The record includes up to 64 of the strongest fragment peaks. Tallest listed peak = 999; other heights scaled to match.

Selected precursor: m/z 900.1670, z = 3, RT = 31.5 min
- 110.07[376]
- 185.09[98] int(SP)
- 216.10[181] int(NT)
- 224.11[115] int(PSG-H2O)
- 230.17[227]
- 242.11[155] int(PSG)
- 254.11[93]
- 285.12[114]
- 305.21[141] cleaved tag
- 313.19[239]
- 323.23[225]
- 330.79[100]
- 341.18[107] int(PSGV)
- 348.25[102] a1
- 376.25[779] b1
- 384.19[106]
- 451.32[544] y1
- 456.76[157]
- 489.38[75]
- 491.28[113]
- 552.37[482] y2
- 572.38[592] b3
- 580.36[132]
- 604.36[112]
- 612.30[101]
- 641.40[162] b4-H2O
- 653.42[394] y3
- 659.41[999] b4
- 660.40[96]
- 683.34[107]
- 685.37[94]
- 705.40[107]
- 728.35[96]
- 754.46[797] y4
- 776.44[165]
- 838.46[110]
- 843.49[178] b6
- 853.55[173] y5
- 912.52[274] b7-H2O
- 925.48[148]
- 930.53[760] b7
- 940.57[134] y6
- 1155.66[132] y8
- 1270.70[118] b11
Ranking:
1) [TMTpro]-APVSPSSPSGVSSVNTSVTTTK[TMTpro] (confident, 99%)
Mods: a TMTpro tag on the N-terminus and a TMTpro tag on K22
Chemical formula: C103[13C]14H198N26[15N]4O41
Calculated mass: 2697.4682 Da
Precursor error: +4.1 ppm
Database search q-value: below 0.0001
Protein: Golgin subfamily A member 5 (Golga5, Q9QYE6)
Position in protein: 147-168
Observed mass: 2697.479 Da

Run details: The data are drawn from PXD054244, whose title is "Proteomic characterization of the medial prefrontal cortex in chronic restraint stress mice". Taxon: Mus musculus. Recorded for this sample: material: medial prefrontal cortex. The protease used was trypsin. Instrument used: Orbitrap Fusion Lumos.